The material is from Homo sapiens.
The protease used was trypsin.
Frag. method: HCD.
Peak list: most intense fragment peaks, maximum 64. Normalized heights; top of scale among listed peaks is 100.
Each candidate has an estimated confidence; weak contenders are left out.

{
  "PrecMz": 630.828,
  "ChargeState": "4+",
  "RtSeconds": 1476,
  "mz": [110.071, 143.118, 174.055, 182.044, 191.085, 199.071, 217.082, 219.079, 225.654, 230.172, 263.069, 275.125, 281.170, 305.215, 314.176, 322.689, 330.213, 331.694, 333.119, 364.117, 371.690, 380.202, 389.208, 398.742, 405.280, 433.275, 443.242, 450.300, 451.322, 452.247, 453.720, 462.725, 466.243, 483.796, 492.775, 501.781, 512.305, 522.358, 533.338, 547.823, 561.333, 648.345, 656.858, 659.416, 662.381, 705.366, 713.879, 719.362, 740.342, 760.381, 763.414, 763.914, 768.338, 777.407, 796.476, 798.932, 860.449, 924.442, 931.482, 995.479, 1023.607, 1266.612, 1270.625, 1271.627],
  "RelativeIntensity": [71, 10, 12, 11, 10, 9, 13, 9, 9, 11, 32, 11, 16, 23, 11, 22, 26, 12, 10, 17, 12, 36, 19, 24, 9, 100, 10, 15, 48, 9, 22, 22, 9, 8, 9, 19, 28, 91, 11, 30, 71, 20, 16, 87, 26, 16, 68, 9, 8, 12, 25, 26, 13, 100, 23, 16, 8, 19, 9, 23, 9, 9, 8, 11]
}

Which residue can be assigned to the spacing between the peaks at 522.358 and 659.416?
Delta = 137.058; match: histidine (H) (residue mass 137.059).

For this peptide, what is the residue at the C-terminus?
K, that is, lysine.

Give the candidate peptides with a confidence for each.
{"[TMTpro]-QQTDM[Oxidation]AVNW[Dioxidation]AGGLHHAK[TMTpro]": "probable, 90%"}

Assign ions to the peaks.
- 110.071: immonium H
- 191.085: internal-M[Oxidation]A-28
- 199.071: internal-TD-18
- 217.082: internal-TD
- 219.079: internal-M[Oxidation]A
- 263.069: internal-DM[Oxidation]
- 275.125: internal-HH
- 305.215: whole tag
- 330.213: y3^2
- 333.119: internal-NW[Dioxidation]
- 364.117: internal-TDM[Oxidation]
- 398.742: y4^2
- 405.280: a1
- 433.275: b1
- 451.322: y1
- 483.796: y6^2
- 512.305: y7^2
- 522.358: y2
- 533.338: a2
- 547.823: y8^2
- 561.333: b2
- 648.345: y9-17^2
- 656.858: y9^2
- 659.416: y3
- 662.381: b3
- 705.366: y10-17^2
- 713.879: y10^2
- 760.381: b4-17
- 763.414: y11^2
- 763.914: y11^2 isotope
- 777.407: b4
- 796.476: y4
- 798.932: y12^2
- 860.449: b5-64
- 924.442: b5
- 931.482: b6-64
- 995.479: b6
- 1023.607: y7